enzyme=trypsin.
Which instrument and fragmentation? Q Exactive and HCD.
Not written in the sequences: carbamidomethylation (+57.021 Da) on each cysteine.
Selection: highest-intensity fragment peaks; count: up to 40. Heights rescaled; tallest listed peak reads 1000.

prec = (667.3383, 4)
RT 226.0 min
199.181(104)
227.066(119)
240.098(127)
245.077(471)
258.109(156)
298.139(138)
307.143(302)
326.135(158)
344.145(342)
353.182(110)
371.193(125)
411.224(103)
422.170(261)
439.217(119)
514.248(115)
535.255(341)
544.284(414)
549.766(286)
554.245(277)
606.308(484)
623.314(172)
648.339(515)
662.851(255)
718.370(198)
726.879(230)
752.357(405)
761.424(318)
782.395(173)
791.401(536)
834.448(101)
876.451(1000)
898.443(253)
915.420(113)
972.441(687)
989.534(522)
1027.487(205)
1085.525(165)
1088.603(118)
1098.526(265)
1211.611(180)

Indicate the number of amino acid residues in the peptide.
The peptide has 23 residues.

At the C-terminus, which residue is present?
Residue: arginine (R).

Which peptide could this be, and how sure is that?
TVHN[+0.9840]GIEYGIEQILAEGYDLM[+15.9949]KR
ID confidence: 90%
Not ruled out: -

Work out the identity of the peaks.
240.098	internal EQ-H2O
258.109	internal EQ
353.182	internal IEQ-H2O
371.193	internal IEQ
514.248	y(8)++
549.766	y(9)++
606.308	y(10)++
623.314	b(6)
662.851	y(11)++
718.370	y(12)-NH3++
726.879	y(12)++
752.357	b(7)
782.395	y(13)-H2O++
791.401	y(13)++
834.448	y(7)-CH4SO
876.451	y(15)++
898.443	y(7)
915.420	b(8)
972.441	b(9)
1027.487	y(8)
1085.525	b(10)
1098.526	y(9)
1211.611	y(10)

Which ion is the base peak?
m/z 876.451, ion y(15)++, the last 15 residues (GIEQILAEGYDLMKR), charge 2+.

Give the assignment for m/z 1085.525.
The ion b(10) gives the peak at m/z 1085.525; it corresponds to the first 10 residues (TVHNGIEYGI), charge 1+.

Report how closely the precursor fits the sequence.
Against the calculated m/z of 667.3337, the error is +6.9 ppm.